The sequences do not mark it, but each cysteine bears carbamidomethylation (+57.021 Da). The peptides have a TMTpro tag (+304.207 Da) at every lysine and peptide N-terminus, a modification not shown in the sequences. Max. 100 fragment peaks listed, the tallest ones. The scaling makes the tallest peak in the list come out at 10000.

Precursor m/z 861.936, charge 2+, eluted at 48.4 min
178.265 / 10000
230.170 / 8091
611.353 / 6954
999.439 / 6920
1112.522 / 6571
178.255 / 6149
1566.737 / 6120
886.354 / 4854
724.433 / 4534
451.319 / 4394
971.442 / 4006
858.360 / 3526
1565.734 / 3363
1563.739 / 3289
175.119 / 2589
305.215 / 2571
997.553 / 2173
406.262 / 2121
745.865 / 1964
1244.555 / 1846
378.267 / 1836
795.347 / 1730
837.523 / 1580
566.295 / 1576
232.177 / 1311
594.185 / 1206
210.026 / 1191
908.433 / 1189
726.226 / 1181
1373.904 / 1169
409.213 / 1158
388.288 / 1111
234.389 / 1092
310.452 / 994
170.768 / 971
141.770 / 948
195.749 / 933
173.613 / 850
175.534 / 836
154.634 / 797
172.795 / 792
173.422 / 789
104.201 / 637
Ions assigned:
mz,ion
611.353,y2
999.439,b5
1112.522,b6
886.354,b4
724.433,y3
451.319,y1
971.442,a5
858.360,a4
305.215,cleaved tag
997.553,y5
406.262,b1
378.267,a1
837.523,y4
566.295,b2
594.185,internal CCCL
Possible peptides:
1) TCCCLLCK	0.99
Molecular formula: C58[13C]14H125N15[15N]4O20S4; Share of listed intensity explained: 46%; Bond coverage: 7 of 7; Source protein: Collagen alpha-6(VI) chain (Col6a6, Q8C6K9); Residues: 1381-1388; Organism: Mus musculus; Residues the ladder does not order: none

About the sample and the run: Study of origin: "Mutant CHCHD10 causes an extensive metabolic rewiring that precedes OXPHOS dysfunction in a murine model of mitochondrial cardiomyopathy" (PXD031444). The sample comes from Mus musculus. The sample: material: heart. Proteolysis: trypsin. Note that the data were acquired on Orbitrap Fusion Lumos with HCD fragmentation.